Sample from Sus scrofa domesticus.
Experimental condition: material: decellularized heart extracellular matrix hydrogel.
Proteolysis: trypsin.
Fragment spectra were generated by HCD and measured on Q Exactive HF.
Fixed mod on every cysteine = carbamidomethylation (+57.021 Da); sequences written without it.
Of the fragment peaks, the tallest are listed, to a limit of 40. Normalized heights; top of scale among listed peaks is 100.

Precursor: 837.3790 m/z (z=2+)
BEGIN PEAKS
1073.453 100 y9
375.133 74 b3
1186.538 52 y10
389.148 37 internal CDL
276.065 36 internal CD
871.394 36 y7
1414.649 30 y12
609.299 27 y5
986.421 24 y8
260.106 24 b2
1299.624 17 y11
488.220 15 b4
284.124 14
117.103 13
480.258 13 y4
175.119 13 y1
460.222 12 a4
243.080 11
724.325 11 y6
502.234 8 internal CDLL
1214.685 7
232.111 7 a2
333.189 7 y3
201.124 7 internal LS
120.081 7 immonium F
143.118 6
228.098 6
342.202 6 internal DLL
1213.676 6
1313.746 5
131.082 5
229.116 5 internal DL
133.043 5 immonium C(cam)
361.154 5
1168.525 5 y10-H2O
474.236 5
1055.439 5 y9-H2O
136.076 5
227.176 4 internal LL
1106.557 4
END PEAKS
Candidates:
1) VCDLLSDFDEFSAR | 99%
Molecular formula: C72H108N18O26S | Intensity explained: 86% | Backbone bonds with an ion: 11 of 13 | Neutral mass: 1672.743 Da | Residues the ladder does not order: V1-C2, S12-A13